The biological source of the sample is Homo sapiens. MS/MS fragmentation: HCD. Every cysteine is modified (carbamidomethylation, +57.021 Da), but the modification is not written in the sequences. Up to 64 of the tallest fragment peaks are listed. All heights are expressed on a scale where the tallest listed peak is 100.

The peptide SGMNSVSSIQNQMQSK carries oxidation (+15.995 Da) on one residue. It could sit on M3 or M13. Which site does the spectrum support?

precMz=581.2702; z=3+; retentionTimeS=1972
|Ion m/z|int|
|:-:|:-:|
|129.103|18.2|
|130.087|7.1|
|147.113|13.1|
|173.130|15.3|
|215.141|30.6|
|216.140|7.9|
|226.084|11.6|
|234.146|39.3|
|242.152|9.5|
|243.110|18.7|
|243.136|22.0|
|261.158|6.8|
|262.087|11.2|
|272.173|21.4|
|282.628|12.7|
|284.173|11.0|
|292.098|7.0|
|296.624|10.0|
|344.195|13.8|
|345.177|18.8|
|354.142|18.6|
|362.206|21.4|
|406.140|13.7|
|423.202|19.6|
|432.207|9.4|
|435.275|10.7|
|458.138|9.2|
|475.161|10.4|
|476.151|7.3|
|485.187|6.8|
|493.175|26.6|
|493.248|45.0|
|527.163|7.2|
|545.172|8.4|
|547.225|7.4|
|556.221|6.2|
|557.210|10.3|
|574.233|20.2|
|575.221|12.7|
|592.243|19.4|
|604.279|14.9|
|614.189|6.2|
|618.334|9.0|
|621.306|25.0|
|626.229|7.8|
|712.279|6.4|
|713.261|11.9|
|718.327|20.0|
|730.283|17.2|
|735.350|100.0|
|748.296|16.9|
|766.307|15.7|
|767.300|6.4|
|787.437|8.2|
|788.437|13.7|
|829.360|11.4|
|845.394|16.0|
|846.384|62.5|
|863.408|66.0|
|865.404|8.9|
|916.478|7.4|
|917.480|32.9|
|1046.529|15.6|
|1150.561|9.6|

With the modification on M3 there is a fit to b5 at 493.175, y4 at 493.248 and y6 at 735.350; with it on M13 there is not. Result: site M3, SGM[Oxidation]NSVSSIQNQMQSK.

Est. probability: 0.99
Peak annotations:
  147.113 y1
  234.146 y2
  362.206 y3
  493.248 y4
  621.306 y5
  735.350 y6
  863.408 y7
  432.207 y7^2+
  1150.561 y10
  292.098 b3
  406.140 b4
  493.175 b5
  592.243 b6
  766.307 b8
  129.103 y1-H2O
  130.087 y1-NH3
  344.195 y3-H2O
  345.177 y3-NH3
  604.279 y5-NH3
  718.327 y6-NH3
  845.394 y7-H2O
  846.384 y7-NH3
  423.202 y7-H2O^2+
  475.161 b5-H2O
  476.151 b5-NH3
  574.233 b6-H2O
  575.221 b6-NH3
  748.296 b8-H2O
  242.152 IQ internal
  243.110 QN internal
  262.087 M[Oxidation]N internal